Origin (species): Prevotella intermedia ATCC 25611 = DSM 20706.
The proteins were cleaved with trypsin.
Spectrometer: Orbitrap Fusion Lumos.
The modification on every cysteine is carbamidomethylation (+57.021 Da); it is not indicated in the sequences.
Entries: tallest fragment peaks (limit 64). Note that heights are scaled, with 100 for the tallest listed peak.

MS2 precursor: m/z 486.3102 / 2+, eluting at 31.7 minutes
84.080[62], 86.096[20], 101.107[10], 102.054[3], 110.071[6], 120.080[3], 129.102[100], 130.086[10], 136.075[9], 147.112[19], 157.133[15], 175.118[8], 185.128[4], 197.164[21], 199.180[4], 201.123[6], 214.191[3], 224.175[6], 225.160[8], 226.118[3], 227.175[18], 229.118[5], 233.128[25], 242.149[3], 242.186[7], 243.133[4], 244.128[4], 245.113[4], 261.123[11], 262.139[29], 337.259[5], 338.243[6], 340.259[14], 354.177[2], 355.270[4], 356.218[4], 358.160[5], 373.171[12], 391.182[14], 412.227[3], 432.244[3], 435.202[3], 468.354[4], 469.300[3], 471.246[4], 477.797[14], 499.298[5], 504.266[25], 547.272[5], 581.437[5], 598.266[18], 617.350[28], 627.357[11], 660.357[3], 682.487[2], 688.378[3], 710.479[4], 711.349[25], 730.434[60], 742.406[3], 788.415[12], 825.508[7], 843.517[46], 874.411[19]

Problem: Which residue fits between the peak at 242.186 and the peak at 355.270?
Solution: A residue mass of 113.084, that of leucine or isoleucine (L/I), matches the observed gap of 113.084.

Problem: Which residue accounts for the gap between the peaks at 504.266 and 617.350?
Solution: Taking the difference yields 113.084, in agreement with leucine or isoleucine (L/I), residue mass 113.084.

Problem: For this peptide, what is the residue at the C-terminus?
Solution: Lysine, written K.

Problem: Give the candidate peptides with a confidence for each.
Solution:
- KLLLLEDK - very strong

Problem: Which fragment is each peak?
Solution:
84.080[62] immonium K-17, 86.096[20] immonium L/I, 101.107[10] a1, 102.054[3] immonium E, 110.071[6] none, 120.080[3] none, 129.102[100] y1-18, 130.086[10] y1-17, 136.075[9] none, 147.112[19] y1, 157.133[15] none, 175.118[8] none, 185.128[4] none, 197.164[21] none, 199.180[4] LL-28 internal, 201.123[6] none, 214.191[3] a2, 224.175[6] b2-18, 225.160[8] b2-17, 226.118[3] none, 227.175[18] LL internal, 229.118[5] none, 233.128[25] none, 242.149[3] none, 242.186[7] b2, 243.133[4] LE internal, 244.128[4] y2-18, 245.113[4] y2-17, 261.123[11] none, 262.139[29] y2, 337.259[5] b3-18, 338.243[6] b3-17, 340.259[14] LLL internal, 354.177[2] none, 355.270[4] b3, 356.218[4] LLE internal, 358.160[5] LED internal, 373.171[12] y3-18, 391.182[14] y3, 412.227[3] none, 432.244[3] none, 435.202[3] none, 468.354[4] b4, 469.300[3] LLLE internal, 471.246[4] LLED internal, 477.797[14] p-17^2+, 499.298[5] none, 504.266[25] y4, 547.272[5] none, 581.437[5] b5, 598.266[18] none, 617.350[28] y5, 627.357[11] none, 660.357[3] none, 682.487[2] a6, 688.378[3] none, 710.479[4] b6, 711.349[25] none, 730.434[60] y6, 742.406[3] none, 788.415[12] none, 825.508[7] b7, 843.517[46] y7, 874.411[19] none

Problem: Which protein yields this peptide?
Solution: Lipocalin-like domain-containing protein (CTM50_05350, A0A246EUB3), residues 64 to 71 (not unique: other genes encoding it, 11).

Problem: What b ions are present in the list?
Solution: b2, b3, b4, b5, b6 and b7.